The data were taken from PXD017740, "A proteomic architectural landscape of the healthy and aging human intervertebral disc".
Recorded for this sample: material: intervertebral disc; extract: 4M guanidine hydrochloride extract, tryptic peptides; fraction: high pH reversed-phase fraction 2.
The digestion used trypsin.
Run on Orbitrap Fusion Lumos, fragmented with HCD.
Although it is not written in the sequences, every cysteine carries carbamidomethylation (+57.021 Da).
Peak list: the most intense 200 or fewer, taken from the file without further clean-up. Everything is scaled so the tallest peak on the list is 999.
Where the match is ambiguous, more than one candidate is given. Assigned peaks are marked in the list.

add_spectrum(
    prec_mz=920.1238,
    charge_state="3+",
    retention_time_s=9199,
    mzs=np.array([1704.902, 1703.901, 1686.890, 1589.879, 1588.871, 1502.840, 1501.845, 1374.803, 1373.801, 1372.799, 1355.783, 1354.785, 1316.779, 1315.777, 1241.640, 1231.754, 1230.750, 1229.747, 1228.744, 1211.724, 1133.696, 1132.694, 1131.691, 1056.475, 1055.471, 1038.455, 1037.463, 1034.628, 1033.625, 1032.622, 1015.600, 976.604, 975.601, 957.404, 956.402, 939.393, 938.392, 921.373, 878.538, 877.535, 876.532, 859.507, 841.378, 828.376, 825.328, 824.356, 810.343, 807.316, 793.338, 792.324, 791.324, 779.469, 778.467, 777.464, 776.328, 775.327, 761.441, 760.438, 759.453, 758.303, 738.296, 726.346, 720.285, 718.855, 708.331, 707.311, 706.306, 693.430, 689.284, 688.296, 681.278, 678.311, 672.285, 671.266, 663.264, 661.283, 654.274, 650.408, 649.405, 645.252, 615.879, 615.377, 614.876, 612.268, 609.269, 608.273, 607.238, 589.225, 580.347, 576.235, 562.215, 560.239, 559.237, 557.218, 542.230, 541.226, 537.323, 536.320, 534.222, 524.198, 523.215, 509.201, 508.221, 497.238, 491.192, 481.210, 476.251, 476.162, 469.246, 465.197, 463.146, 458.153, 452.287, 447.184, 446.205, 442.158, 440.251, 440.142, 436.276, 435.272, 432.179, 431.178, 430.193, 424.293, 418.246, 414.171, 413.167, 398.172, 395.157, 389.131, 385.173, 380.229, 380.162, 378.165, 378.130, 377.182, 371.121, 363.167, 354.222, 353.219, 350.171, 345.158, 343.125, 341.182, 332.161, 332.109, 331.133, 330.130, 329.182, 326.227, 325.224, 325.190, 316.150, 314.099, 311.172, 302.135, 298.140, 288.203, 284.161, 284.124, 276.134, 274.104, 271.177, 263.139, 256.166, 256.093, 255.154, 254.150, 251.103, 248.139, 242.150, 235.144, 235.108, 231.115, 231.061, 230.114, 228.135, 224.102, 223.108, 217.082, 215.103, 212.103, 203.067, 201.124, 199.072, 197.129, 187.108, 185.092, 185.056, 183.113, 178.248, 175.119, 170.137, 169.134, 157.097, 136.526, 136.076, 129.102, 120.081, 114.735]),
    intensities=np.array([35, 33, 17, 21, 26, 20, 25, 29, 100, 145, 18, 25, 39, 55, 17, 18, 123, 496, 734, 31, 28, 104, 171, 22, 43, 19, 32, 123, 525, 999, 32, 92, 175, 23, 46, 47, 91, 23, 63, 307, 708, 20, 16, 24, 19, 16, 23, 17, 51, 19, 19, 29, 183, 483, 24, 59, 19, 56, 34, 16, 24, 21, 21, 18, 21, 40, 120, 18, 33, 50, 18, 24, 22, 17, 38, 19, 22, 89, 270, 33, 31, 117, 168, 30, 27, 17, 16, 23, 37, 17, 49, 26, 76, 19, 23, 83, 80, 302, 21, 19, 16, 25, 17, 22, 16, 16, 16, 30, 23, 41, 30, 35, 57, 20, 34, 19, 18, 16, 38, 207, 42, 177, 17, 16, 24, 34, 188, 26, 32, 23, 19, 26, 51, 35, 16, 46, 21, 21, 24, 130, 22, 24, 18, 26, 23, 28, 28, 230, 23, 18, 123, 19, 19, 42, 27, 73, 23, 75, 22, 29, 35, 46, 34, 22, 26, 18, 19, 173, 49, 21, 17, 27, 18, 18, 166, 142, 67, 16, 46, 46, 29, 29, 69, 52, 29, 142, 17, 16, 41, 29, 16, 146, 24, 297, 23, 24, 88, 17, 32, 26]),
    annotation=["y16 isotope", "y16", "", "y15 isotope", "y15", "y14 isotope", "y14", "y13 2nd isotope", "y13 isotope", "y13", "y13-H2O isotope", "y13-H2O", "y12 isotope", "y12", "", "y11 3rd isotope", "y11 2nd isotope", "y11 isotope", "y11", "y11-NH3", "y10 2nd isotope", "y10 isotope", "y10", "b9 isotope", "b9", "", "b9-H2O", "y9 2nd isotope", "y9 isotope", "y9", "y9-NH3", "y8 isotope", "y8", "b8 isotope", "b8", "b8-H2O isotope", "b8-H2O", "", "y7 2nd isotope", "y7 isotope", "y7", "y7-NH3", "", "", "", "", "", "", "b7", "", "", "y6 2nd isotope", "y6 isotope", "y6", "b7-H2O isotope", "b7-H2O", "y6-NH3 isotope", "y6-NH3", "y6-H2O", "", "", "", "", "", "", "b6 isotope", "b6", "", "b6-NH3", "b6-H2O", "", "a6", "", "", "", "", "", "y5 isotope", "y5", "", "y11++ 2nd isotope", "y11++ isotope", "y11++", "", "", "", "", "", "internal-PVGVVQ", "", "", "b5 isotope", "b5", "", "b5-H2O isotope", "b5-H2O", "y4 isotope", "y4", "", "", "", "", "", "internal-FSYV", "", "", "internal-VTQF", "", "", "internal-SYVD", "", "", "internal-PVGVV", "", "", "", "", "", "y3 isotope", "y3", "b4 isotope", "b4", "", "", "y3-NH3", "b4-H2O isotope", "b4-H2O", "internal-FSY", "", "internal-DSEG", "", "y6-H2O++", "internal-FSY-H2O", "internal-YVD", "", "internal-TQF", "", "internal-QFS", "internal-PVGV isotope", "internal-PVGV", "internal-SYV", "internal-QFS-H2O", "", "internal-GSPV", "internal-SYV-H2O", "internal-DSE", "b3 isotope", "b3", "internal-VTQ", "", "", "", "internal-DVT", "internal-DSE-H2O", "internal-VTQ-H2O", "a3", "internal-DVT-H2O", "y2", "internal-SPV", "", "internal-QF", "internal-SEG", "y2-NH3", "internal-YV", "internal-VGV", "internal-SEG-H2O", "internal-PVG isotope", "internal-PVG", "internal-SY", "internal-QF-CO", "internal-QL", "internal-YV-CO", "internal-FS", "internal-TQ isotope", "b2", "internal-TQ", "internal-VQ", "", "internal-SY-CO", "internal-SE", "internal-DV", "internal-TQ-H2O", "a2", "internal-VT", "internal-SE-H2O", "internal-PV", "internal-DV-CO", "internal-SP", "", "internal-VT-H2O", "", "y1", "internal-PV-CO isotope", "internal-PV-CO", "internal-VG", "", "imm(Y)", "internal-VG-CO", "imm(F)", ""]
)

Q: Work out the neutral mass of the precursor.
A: 2757.350 Da, which is the difference m/z − 1.00728 multiplied by 3.

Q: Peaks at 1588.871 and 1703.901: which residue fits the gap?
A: Observed difference: 115.030. Matching residue: aspartate (D). Residue mass: 115.027.

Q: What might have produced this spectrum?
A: DDVTQFSYVDSEGSPVGVVQLTFLR (confidence 99%)

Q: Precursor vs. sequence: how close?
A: The error is -0.1 ppm, given a calculated m/z of 920.1239.

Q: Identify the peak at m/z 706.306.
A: m/z 706.306 is due to b6, that is, the first 6 residues (DDVTQF), charge 1+.

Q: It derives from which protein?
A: Collagen alpha-2(XI) chain (COL11A2, P13942), residues 1617 to 1641.

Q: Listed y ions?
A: y1, y2, y3, y4, y5, y6, y7, y8, y9, y10, y11, y12, y13, y14, y15 and y16.